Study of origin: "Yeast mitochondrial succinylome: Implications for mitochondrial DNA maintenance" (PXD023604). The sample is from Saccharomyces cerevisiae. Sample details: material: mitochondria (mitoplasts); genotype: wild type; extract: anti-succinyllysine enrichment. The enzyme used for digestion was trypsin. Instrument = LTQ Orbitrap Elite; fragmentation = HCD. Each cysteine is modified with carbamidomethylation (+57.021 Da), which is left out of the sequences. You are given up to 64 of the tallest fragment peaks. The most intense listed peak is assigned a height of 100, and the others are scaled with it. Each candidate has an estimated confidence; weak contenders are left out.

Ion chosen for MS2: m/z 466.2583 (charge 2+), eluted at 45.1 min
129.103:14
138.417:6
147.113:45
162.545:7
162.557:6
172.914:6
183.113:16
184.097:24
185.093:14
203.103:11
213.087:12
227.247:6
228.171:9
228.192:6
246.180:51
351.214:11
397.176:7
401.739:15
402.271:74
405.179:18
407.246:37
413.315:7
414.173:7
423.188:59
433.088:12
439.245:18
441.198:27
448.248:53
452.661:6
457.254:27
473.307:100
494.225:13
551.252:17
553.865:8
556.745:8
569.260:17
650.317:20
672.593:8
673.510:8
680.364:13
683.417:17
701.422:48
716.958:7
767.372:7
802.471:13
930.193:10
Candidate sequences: {"ETK(+100.02)AGVVK": "near certain"}
Modified residues: succinylation on K3
Chemical formula: C40H70N10O15
Matched intensity: 51%
Protein's organism: Saccharomyces cerevisiae
Neutral mass: 930.502 Da
Order not shown by the fragments: G5-V6
Peak annotations:
129.103:14 <y1-H2O>
138.417:6 <unassigned>
147.113:45 <y1>
162.545:7 <unassigned>
162.557:6 <unassigned>
172.914:6 <unassigned>
183.113:16 <unassigned>
184.097:24 <unassigned>
185.093:14 <unassigned>
203.103:11 <a2>
213.087:12 <b2-H2O>
227.247:6 <unassigned>
228.171:9 <y2-H2O>
228.192:6 <unassigned>
246.180:51 <y2>
351.214:11 <y6²⁺>
397.176:7 <unassigned>
401.739:15 <y7²⁺>
402.271:74 <y4>
405.179:18 <unassigned>
407.246:37 <unassigned>
413.315:7 <unassigned>
414.173:7 <unassigned>
423.188:59 <unassigned>
433.088:12 <unassigned>
439.245:18 <unassigned>
441.198:27 <b3-H2O>
448.248:53 <unassigned>
452.661:6 <unassigned>
457.254:27 <precursor-H2O²⁺>
473.307:100 <y5>
494.225:13 <unassigned>
551.252:17 <unassigned>
553.865:8 <unassigned>
556.745:8 <unassigned>
569.260:17 <b5-H2O>
650.317:20 <unassigned>
672.593:8 <unassigned>
673.510:8 <unassigned>
680.364:13 <unassigned>
683.417:17 <unassigned>
701.422:48 <y6>
716.958:7 <unassigned>
767.372:7 <unassigned>
802.471:13 <y7>
930.193:10 <unassigned>